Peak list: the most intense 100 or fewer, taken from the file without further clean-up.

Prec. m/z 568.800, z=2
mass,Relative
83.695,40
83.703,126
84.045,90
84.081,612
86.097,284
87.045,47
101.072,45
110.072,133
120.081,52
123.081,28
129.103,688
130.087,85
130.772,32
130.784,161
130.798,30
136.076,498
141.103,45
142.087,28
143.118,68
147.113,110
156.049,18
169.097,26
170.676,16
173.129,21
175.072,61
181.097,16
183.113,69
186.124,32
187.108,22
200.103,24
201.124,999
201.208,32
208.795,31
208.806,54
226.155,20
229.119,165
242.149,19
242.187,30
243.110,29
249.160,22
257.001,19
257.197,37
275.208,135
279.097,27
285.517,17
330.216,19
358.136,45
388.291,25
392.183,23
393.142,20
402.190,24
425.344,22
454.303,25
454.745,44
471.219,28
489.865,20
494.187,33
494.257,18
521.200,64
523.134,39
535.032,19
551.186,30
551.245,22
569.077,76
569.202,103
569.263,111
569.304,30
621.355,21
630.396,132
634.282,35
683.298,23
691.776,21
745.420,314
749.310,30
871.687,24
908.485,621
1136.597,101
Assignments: 147.113: y1+ +K; 275.208: y2+ +K; 388.291: y3+ +I; 630.396: y5+ +NQ; 745.420: y6+ +D; 908.485: y7+ +Y; 454.745: y7++; 229.119: b2+ +DL; 392.183: b3+ +Y; 749.310: b6+ +DNQ; 129.103: y1-H2O+; 130.087: y1-NH3+; 257.197: y2-H2O+; 201.124: a2+; 1136.597: precursor+; 242.149: internal-QI; 242.187: internal-IK; 243.110: internal-NQ; 279.097: internal-YD; 358.136: internal-DNQ; 393.142: internal-YDN; 471.219: internal-DNQI; 521.200: internal-YDNQ; 84.045: immonium Q-NH3; 84.081: immonium K-NH3; 86.097: immonium L/I; 101.072: immonium Q; 136.076: immonium Y
Candidates: {"DLYDNQIKK": "99%"}
Modifications: none
Theoretical neutral mass: 1135.5873 Da
Share of listed intensity explained: 73%
Cleavages seen: 6 of 8
Protein: Protein phosphatase 1 regulatory subunit 7 (PPP1R7, Q15435)
Species: Homo sapiens

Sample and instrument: The sample under study is from Homo sapiens. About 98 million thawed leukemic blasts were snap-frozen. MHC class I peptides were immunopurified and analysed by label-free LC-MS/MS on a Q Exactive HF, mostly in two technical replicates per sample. The sample: material: leukemic blasts; clinical group: acute myeloid leukemia; extract: MHC class I peptides. Prep note: protease digestion skipped. For these measurements the instrument was Q Exactive HF.